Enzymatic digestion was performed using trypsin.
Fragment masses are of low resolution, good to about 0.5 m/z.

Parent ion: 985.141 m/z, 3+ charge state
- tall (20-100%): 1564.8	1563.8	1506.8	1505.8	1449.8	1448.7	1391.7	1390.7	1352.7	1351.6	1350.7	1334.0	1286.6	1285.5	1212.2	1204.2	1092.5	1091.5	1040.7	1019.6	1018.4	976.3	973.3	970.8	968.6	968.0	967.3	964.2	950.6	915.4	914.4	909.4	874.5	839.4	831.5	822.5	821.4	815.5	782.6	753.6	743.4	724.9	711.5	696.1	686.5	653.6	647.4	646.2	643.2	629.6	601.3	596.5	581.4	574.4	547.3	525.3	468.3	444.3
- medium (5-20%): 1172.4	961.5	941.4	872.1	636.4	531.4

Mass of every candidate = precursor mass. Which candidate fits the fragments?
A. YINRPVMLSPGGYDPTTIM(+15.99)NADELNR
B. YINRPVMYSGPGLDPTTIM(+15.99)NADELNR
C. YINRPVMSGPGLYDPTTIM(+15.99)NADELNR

C fits best.

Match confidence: almost certain, 99%
Peaks accounted for: y17 2+ (968.6) | y12 (1390.7) | b14 2+ (782.6) | b14 (1563.8) | y5 (646.2) | b6 (743.4) | y19 2+ (1040.7) | y9 (1091.5) | b7 (874.5) | b13 (1448.7) | y12 iso1 (1391.7) | y13 (1505.8) | y7 (831.5) | b13 2+ (724.9) | b13 iso1 (1449.8) | b9 (1018.4) | y13 2+ (753.6) | y22 2+ (1204.2) | b4 (547.3) | y13 iso1 (1506.8) | b14 iso1 (1564.8) | b22 2+ (1212.2) | b8 (961.5) | y4 (531.4)